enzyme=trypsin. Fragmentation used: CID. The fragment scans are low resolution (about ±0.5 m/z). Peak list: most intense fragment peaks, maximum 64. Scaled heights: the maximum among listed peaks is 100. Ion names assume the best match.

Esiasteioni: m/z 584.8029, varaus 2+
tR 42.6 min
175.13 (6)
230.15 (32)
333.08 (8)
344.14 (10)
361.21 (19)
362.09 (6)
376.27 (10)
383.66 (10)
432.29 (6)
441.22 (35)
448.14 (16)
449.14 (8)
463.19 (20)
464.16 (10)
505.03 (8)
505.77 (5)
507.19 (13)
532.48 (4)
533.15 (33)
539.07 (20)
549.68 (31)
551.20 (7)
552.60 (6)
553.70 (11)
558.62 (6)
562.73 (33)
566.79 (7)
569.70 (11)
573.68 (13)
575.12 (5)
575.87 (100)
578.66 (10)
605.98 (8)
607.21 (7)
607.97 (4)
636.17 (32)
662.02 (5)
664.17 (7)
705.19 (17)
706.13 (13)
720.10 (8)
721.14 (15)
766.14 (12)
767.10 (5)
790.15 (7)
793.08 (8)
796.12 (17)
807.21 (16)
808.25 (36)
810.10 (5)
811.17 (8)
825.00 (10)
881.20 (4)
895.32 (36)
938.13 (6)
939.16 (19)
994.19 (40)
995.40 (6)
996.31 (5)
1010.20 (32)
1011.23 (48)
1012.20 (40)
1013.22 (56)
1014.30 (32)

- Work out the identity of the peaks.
  y1	175.13
b1	344.14
b2	507.19
y4	533.15
precursor-18^2+	575.87
b3	636.17
b4	796.12
y6-18	807.21
y6-17	808.25
b5	895.32

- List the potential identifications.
  [TMT6plex]-NYEC[Carbamidomethyl]VVR 98%

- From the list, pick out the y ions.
  y1 and y4.

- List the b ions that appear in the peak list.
  b1, b2, b3, b4 and b5.